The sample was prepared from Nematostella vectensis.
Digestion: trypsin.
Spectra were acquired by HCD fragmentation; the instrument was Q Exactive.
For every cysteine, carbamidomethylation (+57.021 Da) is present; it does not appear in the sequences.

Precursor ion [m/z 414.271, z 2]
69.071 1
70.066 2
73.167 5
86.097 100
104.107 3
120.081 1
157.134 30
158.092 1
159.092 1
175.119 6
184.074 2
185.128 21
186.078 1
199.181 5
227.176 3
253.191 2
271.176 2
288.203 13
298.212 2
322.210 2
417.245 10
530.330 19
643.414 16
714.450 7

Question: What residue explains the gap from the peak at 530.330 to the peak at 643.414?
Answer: The spacing comes out at 113.084. That corresponds to leucine or isoleucine (L/I), residue mass 113.084.

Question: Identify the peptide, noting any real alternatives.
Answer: LAILELR
Estimated probability: 99%

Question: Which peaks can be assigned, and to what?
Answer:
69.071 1 unassigned
70.066 2 unassigned
73.167 5 unassigned
86.097 100 Imm-L/I
104.107 3 unassigned
120.081 1 unassigned
157.134 30 a(2)
158.092 1 y(1)-NH3
159.092 1 unassigned
175.119 6 y(1)
184.074 2 unassigned
185.128 21 b(2)
186.078 1 unassigned
199.181 5 int(IL-CO)
227.176 3 int(IL)
253.191 2 unassigned
271.176 2 y(2)-NH3
288.203 13 y(2)
298.212 2 b(3)
322.210 2 y(5)++
417.245 10 y(3)
530.330 19 y(4)
643.414 16 y(5)
714.450 7 y(6)

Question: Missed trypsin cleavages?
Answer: Missed sites: 0.

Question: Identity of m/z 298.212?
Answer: What appears at m/z 298.212 is b(3), namely the first 3 residues (LAI), charge 1+.